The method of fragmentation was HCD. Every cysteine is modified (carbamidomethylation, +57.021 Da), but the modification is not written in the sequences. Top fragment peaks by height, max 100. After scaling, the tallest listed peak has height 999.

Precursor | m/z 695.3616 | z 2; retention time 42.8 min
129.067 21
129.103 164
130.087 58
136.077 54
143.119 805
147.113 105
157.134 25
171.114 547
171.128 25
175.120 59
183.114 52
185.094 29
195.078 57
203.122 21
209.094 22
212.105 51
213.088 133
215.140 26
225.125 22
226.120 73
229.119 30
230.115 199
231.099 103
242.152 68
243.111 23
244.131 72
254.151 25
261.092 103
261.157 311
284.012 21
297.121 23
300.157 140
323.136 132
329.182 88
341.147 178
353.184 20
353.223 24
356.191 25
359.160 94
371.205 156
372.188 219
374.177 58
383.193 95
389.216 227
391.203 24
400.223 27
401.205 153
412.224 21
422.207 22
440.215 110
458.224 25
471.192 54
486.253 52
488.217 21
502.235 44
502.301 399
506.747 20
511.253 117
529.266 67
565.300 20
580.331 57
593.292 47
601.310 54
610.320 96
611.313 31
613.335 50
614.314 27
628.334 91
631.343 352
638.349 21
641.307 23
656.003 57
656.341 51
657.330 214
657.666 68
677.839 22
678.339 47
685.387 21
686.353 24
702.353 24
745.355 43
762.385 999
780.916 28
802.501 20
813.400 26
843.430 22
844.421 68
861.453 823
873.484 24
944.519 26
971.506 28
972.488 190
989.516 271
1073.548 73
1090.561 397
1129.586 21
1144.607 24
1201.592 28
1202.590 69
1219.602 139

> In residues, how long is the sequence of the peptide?
12 residues long.

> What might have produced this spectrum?
GLETQVMELQNK (99%)

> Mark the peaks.
129.103 y1-H2O, 130.087 y1-NH3, 143.119 a2, 147.113 y1, 171.114 b2, 212.105 int TQ-H2O, 213.088 int ET-H2O, 230.115 int TQ, 231.099 int ET, 242.152 int LQ, 243.111 int QN, 244.131 y2-NH3, 261.092 int ME, 261.157 y2, 300.157 b3, 329.182 int TQV, 341.147 int ETQ-H2O, 359.160 int ETQ, 371.205 y3-H2O, 372.188 y3-NH3, 374.177 int MEL, 383.193 b4-H2O, 389.216 y3, 401.205 b4, 458.224 int ETQV, 486.253 y8-H2O(2+), 488.217 int QVME, 502.235 int MELQ, 502.301 y4, 511.253 b5-H2O, 529.266 b5, 610.320 b6-H2O, 613.335 y5-H2O, 614.314 y5-NH3, 628.334 b6, 631.343 y5, 686.353 p-H2O(2+), 745.355 y6-NH3, 762.385 y6, 844.421 y7-NH3, 861.453 y7, 971.506 y8-H2O, 972.488 y8-NH3, 989.516 y8, 1090.561 y9, 1201.592 y10-H2O, 1219.602 y10

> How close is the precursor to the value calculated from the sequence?
theoretical_mz=695.3558; error=+8.4 ppm.

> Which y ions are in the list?
y1, y2, y3, y4, y5, y6, y7, y8, y9 and y10.

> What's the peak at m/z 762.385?
That peak, m/z 762.385, is y6: the last 6 residues (MELQNK), charge 1+.

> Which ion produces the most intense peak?
The signal at m/z 762.385 corresponds to y6, namely the last 6 residues (MELQNK), charge 1+.